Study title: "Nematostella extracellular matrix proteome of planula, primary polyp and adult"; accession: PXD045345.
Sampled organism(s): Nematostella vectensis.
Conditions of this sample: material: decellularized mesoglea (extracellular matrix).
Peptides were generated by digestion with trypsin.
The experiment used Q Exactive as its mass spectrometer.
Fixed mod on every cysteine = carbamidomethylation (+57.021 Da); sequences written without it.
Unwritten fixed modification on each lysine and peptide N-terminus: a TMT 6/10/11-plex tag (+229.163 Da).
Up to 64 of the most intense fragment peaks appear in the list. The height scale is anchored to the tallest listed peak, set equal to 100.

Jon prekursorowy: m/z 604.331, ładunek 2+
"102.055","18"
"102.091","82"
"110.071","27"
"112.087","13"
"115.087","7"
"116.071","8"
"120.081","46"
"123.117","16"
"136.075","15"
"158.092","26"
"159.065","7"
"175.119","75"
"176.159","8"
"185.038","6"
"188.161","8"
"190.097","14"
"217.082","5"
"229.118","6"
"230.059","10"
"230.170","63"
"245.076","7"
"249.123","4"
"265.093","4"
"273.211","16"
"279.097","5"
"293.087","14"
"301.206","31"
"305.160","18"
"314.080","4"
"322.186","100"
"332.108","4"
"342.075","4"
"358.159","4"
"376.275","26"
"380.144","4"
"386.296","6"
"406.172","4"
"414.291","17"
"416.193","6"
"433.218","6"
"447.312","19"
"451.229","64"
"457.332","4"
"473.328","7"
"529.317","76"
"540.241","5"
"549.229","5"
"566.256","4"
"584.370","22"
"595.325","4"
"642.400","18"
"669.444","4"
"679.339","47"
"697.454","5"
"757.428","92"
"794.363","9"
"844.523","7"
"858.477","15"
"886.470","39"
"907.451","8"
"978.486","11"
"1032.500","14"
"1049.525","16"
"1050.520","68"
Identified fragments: 175.119 y1 +R; 322.186 y2 +F; 451.229 y3 +E; 566.256 y4 +D; 679.339 y5 +I; 794.363 y6 +N[Deamidated]; 907.451 y7 +L; 301.206 b1 +A; 414.291 b2 +L; 529.317 b3 +N[Deamidated]; 642.400 b4 +I; 757.428 b5 +D; 886.470 b6 +E; 158.092 y1-NH3; 305.160 y2-NH3; 433.218 y3-H2O; 549.229 y4-NH3; 273.211 a1; 386.296 a2; 858.477 a6; 595.325 p-H2O++; 217.082 int(DE-CO); 229.118 int(LN[Deamidated]); 245.076 int(DE); 358.159 int(IDE); 102.055 immonium E; 112.087 immonium R-NH3; 120.081 immonium F; 230.170 cleaved tag
Ranked matches:
  ALN[Deamidated]IDEFR [99%]
Modifications: deamidation on N3; Elemental formula: C51[13C]4H87N12[15N]O17; Theoretical neutral mass: 1206.6447 Da; Cleavages seen: 7 of 7; Observed mass: 1206.647 Da; Residues the ladder does not order: none